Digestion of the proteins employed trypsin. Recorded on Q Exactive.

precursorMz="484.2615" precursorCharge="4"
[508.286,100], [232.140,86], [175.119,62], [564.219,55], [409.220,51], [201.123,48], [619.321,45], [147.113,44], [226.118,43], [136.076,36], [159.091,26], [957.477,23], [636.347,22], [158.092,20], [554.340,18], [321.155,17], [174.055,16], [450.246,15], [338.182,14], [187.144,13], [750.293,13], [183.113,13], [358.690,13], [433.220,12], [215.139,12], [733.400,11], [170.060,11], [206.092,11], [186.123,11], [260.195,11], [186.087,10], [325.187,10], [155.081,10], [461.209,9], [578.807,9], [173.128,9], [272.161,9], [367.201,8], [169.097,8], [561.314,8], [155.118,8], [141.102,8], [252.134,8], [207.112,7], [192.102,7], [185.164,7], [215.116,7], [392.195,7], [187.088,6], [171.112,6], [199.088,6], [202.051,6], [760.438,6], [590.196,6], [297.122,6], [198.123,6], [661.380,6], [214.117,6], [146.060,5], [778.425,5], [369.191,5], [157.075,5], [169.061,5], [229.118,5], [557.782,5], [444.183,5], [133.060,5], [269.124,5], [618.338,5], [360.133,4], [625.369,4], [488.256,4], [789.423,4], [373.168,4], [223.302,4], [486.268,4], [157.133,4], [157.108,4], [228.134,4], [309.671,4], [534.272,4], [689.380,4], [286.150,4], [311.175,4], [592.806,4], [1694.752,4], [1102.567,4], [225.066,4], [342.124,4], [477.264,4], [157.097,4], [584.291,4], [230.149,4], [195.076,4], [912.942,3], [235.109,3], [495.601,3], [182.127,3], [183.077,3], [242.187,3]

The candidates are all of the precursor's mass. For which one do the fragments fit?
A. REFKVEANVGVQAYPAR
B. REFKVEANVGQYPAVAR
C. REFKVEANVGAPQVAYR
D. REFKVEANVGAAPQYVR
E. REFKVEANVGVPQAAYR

Best fit: C
Matches among the b and y ions: 5 for A, 5 for B, 11 for C, 7 for D and 7 for E.

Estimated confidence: very high, 99%
Fragment ions:
- y1, 175.119
- y2, 338.182
- y3, 409.220
- y4, 508.286
- y5, 636.347
- y6, 733.400
- y6^2+, 367.201
- b2, 286.150
- b3, 433.220
- b4, 561.314
- b6, 789.423
- y1-H2O, 157.108
- y1-NH3, 158.092
- y2-NH3, 321.155
- y3-NH3, 392.195
- y5-NH3, 619.321
- y6-NH3^2+, 358.690
- b2-NH3, 269.124
- b8-NH3, 957.477
- b11-NH3^2+, 592.806
- internal GAP, 226.118
- internal VGA, 228.134
- internal PQV, 325.187
- immonium Y, 136.076